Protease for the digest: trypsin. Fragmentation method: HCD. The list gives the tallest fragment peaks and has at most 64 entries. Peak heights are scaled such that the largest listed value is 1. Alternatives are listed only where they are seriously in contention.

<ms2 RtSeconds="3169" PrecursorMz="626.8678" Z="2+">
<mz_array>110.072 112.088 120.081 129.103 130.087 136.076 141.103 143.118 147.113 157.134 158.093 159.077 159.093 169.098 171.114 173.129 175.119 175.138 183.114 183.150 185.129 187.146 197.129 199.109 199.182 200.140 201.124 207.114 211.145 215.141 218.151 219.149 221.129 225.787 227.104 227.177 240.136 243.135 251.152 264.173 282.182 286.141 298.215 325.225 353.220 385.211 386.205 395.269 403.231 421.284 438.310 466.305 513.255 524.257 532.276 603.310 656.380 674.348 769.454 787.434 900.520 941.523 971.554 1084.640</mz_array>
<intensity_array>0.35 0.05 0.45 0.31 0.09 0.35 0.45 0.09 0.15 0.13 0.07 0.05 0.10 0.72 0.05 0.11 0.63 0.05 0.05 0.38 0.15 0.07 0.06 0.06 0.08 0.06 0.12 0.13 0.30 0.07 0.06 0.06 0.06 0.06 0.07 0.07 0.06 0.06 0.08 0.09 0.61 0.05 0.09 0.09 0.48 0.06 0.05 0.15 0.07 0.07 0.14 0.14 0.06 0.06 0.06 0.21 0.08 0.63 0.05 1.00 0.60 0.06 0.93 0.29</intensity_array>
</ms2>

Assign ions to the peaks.
y1 +R 175.119
y3 +ID 403.231
y4 +E 532.276
y5 +A 603.310
y6 +A 674.348
y7 +L 787.434
y8 +I 900.520
y9 +A 971.554
y10 +I 1084.640
b2 +AP 169.098
b3 +I 282.182
b4 +A 353.220
b5 +I 466.305
y1-NH3 158.093
y3-NH3 386.205
y7-H2O 2+ 385.211
b3-H2O 264.173
a2 141.103
a4 325.225
a5 438.310
int. IA-CO 157.134
int. PI-CO 183.150
int. IA 185.129
int. IL-CO 199.182
int. PI 211.145
int. EI-CO 215.141
int. IL 227.177
int. EI 243.135
int. IAI 298.215
int. PIAI 395.269
immonium R-NH3 112.088

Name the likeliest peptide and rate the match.
APIAILAAEIDR (0.99)

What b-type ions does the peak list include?
b2, b3, b4 and b5.

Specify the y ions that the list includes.
y1, y3, y4, y5, y6, y7, y8, y9 and y10.

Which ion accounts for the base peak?
It is y7 at m/z 787.434: the last 7 residues (LAAEIDR), charge 1+.